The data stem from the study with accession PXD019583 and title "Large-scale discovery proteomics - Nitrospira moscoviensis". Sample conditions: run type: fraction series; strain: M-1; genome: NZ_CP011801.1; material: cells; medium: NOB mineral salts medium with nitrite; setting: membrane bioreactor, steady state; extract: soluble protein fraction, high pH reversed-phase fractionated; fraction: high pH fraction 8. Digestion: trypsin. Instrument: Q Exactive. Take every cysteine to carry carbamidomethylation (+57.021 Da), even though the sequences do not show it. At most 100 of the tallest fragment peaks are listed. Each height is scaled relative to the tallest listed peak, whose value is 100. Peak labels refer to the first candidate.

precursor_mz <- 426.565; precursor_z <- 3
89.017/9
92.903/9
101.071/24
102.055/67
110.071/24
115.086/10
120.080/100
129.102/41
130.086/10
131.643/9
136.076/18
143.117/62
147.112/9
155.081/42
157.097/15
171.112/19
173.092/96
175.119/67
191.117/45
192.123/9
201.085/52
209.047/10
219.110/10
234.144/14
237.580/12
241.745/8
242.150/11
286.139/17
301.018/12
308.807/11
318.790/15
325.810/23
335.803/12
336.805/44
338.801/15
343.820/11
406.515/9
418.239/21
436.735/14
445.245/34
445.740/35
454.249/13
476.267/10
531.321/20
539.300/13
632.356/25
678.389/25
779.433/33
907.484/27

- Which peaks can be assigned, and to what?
  175.119 -> y1; 418.239 -> y3; 531.321 -> y4; 678.389 -> y5; 779.433 -> y6; 907.484 -> y7; 454.249 -> y7++; 539.300 -> y9++; 201.085 -> b2; 445.245 -> y7-H2O++; 445.740 -> y7-NH3++; 173.092 -> a2; 143.117 -> internal AV-CO; 171.112 -> internal AV; 101.071 -> imm(Q); 102.055 -> imm(E); 120.080 -> imm(F)

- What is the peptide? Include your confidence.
  AEAVQTFLKDR
Match confidence: secure

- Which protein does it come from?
  Proteasome subunit alpha (prcA, A0A0K2GH61), residues 160 to 170.

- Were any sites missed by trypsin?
  Missed cleavages: 1; C-terminal to K9.

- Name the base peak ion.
  You are looking at imm(F) at m/z 120.080, which corresponds to the immonium ion of phenylalanine.

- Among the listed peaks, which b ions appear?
  b2.